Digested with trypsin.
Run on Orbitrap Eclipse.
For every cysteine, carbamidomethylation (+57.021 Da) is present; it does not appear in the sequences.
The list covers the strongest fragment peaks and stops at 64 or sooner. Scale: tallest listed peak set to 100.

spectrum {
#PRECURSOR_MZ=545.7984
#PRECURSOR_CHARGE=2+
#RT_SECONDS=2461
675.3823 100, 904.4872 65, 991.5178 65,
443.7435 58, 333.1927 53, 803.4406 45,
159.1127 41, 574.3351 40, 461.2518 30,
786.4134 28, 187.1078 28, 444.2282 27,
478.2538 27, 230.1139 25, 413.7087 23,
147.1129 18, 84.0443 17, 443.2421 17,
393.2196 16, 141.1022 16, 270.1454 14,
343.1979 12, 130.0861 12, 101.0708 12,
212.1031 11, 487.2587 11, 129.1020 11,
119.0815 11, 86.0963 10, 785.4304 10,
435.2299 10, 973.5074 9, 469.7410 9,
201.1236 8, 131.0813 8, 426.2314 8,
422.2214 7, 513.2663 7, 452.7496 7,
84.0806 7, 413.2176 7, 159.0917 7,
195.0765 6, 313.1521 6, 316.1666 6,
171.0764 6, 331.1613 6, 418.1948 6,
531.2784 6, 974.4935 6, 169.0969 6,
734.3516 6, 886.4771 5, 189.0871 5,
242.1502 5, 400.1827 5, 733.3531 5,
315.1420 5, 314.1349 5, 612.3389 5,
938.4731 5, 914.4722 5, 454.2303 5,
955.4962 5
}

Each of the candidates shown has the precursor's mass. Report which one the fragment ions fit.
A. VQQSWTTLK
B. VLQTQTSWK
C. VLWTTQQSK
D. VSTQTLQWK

Candidate D: VSTQTLQWK. Number of matched b and y ions: 2 for A, 3 for B, 2 for C and 10 for D.

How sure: 0.99
Explained peaks: 675.3823 y5, 904.4872 y7, 991.5178 y8, 443.7435 y7-H2O^2, 333.1927 y2, 803.4406 y6, 159.1127 a2, 574.3351 y4, 461.2518 y3, 786.4134 y6-NH3, 187.1078 b2, 444.2282 y3-NH3, 230.1139 internal-TQ, 147.1129 y1, 84.0443 immonium Q-NH3, 443.2421 y3-H2O, 393.2196 y6-H2O^2, 270.1454 b3-H2O, 343.1979 internal-QTL, 130.0861 y1-NH3, 101.0708 immonium Q, 212.1031 internal-TQ-H2O, 487.2587 y8-H2O^2, 129.1020 y1-H2O, 86.0963 immonium L/I, 785.4304 y6-H2O, 973.5074 y8-H2O, 452.7496 y7^2, 84.0806 immonium K-NH3, 159.0917 immonium W, 313.1521 internal-TQT-H2O, 316.1666 y2-NH3, 171.0764 internal-ST-H2O, 331.1613 internal-TQT, 418.1948 internal-STQT, 974.4935 y8-NH3, 169.0969 b2-H2O, 886.4771 y7-H2O, 189.0871 internal-ST, 242.1502 internal-LQ, 612.3389 b6-H2O